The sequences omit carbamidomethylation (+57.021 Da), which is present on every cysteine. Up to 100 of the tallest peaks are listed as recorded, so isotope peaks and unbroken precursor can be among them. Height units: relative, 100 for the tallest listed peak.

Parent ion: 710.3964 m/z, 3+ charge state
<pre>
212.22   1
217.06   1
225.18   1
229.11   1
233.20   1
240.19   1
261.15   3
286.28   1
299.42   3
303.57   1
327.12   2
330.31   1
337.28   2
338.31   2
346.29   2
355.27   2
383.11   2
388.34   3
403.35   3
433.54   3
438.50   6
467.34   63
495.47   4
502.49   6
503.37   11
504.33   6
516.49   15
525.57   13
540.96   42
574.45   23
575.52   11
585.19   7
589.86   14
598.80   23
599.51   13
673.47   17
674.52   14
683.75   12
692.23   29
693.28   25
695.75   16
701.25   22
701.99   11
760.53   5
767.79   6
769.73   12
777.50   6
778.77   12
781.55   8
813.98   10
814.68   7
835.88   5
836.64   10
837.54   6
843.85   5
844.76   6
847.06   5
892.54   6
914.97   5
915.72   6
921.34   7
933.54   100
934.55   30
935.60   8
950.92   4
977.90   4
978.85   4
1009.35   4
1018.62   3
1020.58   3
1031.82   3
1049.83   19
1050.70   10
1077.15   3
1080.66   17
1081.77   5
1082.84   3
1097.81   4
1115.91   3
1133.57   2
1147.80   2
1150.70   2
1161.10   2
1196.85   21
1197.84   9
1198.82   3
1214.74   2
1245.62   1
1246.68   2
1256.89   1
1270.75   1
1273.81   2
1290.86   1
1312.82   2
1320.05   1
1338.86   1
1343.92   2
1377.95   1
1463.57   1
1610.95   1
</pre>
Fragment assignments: {"261.15": "y2", "502.49": "y4", "778.77": "y6", "433.54": "y7++", "1049.83": "y9", "525.57": "y9++", "1196.85": "y10", "598.80": "y10++", "346.29": "b6++", "933.54": "b8", "467.34": "b8++", "1080.66": "b9", "540.96": "b9++", "814.68": "b14++", "1031.82": "y9-H2O", "516.49": "y9-H2O++", "673.47": "b6-H2O", "915.72": "b8-H2O", "1246.68": "b11-H2O", "355.27": "a3", "934.55": "b8 isotope", "1050.70": "y9 isotope", "1081.77": "b9 isotope", "1197.84": "y10 isotope"}
Shortlist:
* ERPPNPIEFLASYLLKNK | high, 99%
Mods: none; Molecular formula: C99H157N25O27; Monoisotopic mass: 2128.1681 Da

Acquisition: The protease here was trypsin. MS/MS acquired on LTQ Orbitrap Velos. Low-resolution MS/MS; allow 0.5 m/z on fragment masses.